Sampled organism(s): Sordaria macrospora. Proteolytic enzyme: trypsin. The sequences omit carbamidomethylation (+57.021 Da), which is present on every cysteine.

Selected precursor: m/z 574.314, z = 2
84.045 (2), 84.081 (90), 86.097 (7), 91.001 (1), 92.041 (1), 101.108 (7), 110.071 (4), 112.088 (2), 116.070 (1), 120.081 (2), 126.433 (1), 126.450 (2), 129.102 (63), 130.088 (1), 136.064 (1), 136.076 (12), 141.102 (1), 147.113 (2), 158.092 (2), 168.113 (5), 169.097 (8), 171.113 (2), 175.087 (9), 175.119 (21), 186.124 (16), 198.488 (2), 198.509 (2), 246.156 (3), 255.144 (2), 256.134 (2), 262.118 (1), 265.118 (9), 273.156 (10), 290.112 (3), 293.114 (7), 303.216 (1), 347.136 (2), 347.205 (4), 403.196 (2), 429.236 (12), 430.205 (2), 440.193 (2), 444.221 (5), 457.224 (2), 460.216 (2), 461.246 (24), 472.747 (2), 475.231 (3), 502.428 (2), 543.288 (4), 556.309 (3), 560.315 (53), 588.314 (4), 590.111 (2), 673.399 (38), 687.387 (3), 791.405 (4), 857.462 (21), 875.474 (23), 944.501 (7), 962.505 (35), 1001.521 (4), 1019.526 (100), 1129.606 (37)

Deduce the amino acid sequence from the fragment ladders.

The 2+ precursor ion, m/z 574.314, has neutral mass 1146.613 Da.

Stepping through the y ions from the C-terminus, beginning from water plus a proton (19.018):
y1 175.119: +156.101 = R
y2 246.156: +71.037 = A
y3 347.205: +101.049 = T
y4 461.246: +114.041 = N
y5 560.315: +99.069 = V
y6 673.399: +113.084 = L/I
y ion 875.474: +202.075 = a gap that may be A + M, or D + S (this step gives no order)
y ion 962.505: +87.031 = S
y ion 1019.526: +57.021 = G
Delta (MH+ - last y): 128.09 = K

With a proton (1.007) as the starting point, the b ladder from the N-terminus reads:
b2 186.124: +185.117 = a gap that may be G + K (this step gives no order)
b3 273.156: +87.032 = S
b ion 475.231: +202.075 = a gap that may be A + M, or D + S (this step gives no order)
b ion 588.314: +113.083 = L/I
b ion 687.387: +99.073 = V

Result: KGS(202.075 Da)LVNTAR, incomplete where a mass is shown. Each L may be isoleucine.

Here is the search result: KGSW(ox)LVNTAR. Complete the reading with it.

Gap 202.075 -> W(ox) (202.074)
Total: 1146.615 Da calculated, 1146.613 Da from the precursor.

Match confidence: 90%
Explained peaks: imm K-17 at 84.081, imm L/I at 86.097, a1 at 101.108, imm R-17 at 112.088, y1-17 at 158.092, b2-18 at 168.113, b2-17 at 169.097, y1 at 175.119, b2 at 186.124, y2 at 246.156, b3-18 at 255.144, int(SW(ox)-28) at 262.118, b3 at 273.156, int(SW(ox)) at 290.112, int(GSW(ox)) at 347.136, y3 at 347.205, int(SW(ox)L) at 403.196, y7-18^2+ at 429.236, y4-17 at 444.221, b4-18 at 457.224, int(GSW(ox)L) at 460.216, y4 at 461.246, y8-18^2+ at 472.747, b4 at 475.231, y5-17 at 543.288, y5 at 560.315, b5 at 588.314, y6 at 673.399, b6 at 687.387, y7-18 at 857.462, y7 at 875.474, y8-18 at 944.501, y8 at 962.505, y9-18 at 1001.521, y9 at 1019.526